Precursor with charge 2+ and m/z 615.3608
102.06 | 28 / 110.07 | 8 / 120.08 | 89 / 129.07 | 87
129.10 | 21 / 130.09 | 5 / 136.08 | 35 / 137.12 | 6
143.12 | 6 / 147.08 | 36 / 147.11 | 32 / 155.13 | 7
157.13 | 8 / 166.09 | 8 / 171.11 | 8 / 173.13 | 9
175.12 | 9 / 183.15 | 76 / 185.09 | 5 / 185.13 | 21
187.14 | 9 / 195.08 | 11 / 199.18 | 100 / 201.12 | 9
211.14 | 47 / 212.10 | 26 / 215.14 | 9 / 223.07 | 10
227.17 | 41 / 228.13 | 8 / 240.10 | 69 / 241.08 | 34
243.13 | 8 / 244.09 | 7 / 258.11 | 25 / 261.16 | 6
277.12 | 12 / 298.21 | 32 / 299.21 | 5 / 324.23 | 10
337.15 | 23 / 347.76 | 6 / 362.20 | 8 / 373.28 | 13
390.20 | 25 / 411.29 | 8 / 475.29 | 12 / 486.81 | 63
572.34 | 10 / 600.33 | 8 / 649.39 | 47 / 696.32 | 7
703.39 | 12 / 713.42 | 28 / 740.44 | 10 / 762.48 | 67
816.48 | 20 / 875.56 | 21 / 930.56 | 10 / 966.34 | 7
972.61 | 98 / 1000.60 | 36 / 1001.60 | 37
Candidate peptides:
1. EQPLLFELLK 90%
Chemical formula: C59H96N12O16 | Mass error: +0.3 ppm | Bonds covered: 6 of 9 | Residues whose order the peaks leave open: E1-Q2, F6-E7
Annotation:
a1: 102.06
Imm-F: 120.08
y1-18: 129.10
y1-17: 130.09
y1: 147.11
b2-18: 240.10
b2-17: 241.08
b2: 258.11
int. PLL: 324.23
b3-18: 337.15
y3: 373.28
int. LFE: 390.20
y8(2+): 486.81
y5: 649.39
int. PLLFEL: 713.42
y6: 762.48
y7: 875.56
y8: 972.61

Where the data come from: Species: Homo sapiens. Sample conditions: material: prostate tissue, FFPE radical prostatectomy; method: Super-SILAC spike-in standard, Q Exactive; extract: whole cell protein extract, FASP digest, SAX fractionation. Fragmentation mode: HCD.